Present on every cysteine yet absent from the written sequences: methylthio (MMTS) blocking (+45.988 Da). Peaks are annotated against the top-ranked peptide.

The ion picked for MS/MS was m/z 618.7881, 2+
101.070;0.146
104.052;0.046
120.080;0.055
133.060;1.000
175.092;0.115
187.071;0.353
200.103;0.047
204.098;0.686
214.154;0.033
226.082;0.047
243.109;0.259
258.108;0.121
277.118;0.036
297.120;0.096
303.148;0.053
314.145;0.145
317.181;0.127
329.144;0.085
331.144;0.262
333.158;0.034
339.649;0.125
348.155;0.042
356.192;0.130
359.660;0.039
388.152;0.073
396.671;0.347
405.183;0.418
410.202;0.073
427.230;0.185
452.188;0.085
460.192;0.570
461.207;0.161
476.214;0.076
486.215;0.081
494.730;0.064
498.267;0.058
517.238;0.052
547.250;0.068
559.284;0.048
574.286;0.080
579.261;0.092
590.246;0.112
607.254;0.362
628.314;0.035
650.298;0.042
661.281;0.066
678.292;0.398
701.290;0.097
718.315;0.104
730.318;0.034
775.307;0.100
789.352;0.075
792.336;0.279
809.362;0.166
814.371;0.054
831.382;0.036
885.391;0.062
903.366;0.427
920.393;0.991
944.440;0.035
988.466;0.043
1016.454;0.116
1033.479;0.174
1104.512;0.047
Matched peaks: [(133.060, "y1 +N"), (204.098, "y2 +A"), (317.181, "y3 +L"), (559.284, "y5 +NQ"), (331.144, "b3 +MAQ"), (460.192, "b4 +E"), (607.254, "b5 +F"), (678.292, "b6 +A"), (792.336, "b7 +N"), (920.393, "b8 +Q"), (1033.479, "b9 +L"), (1104.512, "b10 +A"), (187.071, "y2-NH3"), (427.230, "y4-H2O"), (775.307, "b7-NH3"), (903.366, "b8-NH3"), (1016.454, "b9-NH3"), (175.092, "a2"), (303.148, "a3"), (579.261, "a5"), (650.298, "a6"), (200.103, "internal AQ"), (243.109, "internal NQ"), (258.108, "internal QE"), (277.118, "internal EF"), (314.145, "internal ANQ"), (329.144, "internal AQE"), (333.158, "internal FAN"), (348.155, "internal EFA"), (356.192, "internal NQL"), (476.214, "internal AQEF"), (101.070, "immonium Q"), (104.052, "immonium M"), (120.080, "immonium F")]
Peptide: MAQEFANQLAN (confidence 99%)
Formula: C52H81N15O18S
Share of listed intensity explained: 73%
Backbone bonds with an ion: 8 of 10
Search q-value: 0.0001
Measured neutral mass: 1235.562 Da
Peptide ends: one end was not made by the enzyme
Order not shown by the fragments: M1-Q3

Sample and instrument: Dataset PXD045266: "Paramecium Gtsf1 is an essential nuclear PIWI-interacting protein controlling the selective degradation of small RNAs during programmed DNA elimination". The specimen is from Paramecium triaurelia. Protein cleavage by trypsin. Instrument | LTQ Orbitrap Elite.